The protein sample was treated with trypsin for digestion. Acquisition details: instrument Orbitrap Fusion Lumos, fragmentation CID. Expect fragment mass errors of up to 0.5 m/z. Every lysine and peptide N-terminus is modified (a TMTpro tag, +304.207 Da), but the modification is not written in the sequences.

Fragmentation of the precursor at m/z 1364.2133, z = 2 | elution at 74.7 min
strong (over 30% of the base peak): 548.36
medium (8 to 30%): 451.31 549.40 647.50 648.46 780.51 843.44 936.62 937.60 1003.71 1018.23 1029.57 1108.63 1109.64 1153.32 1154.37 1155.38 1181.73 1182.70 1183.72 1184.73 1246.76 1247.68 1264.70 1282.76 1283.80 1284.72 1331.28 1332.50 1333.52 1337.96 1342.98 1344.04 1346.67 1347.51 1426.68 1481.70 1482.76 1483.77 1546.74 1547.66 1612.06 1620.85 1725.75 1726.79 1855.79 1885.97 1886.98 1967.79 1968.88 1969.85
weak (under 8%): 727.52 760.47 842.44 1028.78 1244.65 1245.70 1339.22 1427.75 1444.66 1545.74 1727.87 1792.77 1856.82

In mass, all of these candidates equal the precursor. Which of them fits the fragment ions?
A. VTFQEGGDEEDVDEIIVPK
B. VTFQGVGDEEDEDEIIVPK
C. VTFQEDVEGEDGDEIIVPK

(B)
The counts of b and y ions that match are 8 for A, 11 for B and 7 for C.

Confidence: confident
Ion assignments: y1 = 451.31; y2 = 548.36; y2 iso1 = 549.40; y3 = 647.50; y3 iso1 = 648.46; y4 = 760.47; b4 = 780.51; b6 = 936.62; b6 iso1 = 937.60; y16-H2O 2+ = 1029.57; b8 = 1108.63; b8 iso1 = 1109.64; y8 = 1246.76; b11 = 1481.70; b13 = 1725.75; b15 = 1967.79